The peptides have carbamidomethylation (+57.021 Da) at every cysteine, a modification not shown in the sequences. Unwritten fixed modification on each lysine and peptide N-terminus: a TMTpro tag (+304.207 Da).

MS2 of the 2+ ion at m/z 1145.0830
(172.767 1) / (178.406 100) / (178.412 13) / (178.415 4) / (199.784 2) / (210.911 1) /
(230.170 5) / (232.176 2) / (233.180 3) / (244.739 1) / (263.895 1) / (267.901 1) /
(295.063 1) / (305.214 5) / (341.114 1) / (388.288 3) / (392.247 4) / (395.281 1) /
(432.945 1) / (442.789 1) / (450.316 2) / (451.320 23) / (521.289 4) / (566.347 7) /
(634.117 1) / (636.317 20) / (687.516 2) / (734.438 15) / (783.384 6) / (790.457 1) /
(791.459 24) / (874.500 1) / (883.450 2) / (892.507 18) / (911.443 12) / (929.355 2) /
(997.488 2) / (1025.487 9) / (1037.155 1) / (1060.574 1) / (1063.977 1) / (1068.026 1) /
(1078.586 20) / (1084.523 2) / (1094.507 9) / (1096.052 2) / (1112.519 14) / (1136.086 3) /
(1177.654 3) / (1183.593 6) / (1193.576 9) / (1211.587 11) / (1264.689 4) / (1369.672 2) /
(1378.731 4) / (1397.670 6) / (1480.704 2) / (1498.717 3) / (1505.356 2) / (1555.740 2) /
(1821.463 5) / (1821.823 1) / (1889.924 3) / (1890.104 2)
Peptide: SEDFQNSVWTGPADK
Posterior probability: 99%
Mods: only the fixed ones; Molecular formula: C89[13C]14H155N21[15N]4O33; Mass error: -2.4 ppm; Intensity explained: 60%; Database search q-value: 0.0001; Protein: Elongation factor-like GTPase 1 (EFL1, Q7Z2Z2); Residues: 840-854; Organism: Homo sapiens; Measured neutral mass: 2288.151 Da; Residues whose order the peaks leave open: P12-A13
Fragment assignments: 305.214 [tag ion]; 392.247 [b1]; 451.320 [y1]; 521.289 [b2]; 566.347 [y2]; 636.317 [b3]; 734.438 [y4]; 783.384 [b4]; 791.459 [y5]; 874.500 [y6-H2O]; 883.450 [a5]; 892.507 [y6]; 911.443 [b5]; 997.488 [a6]; 1025.487 [b6]; 1060.574 [y7-H2O]; 1078.586 [y7]; 1084.523 [a7]; 1094.507 [b7-H2O]; 1112.519 [b7]; 1136.086 [precursor-H2O++]; 1177.654 [y8]; 1183.593 [a8]; 1193.576 [b8-H2O]; 1211.587 [b8]; 1264.689 [y9]; 1369.672 [a9]; 1378.731 [y10]; 1397.670 [b9]; 1480.704 [b10-H2O]; 1498.717 [b10]; 1555.740 [b11]; 1821.823 [b14-NH3]

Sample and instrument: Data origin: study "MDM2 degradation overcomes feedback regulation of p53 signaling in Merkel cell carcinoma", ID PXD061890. Source species: Homo sapiens. Proteins were cut into peptides with trypsin. Instrument used: Orbitrap Fusion Lumos. Fragmentation used: HCD.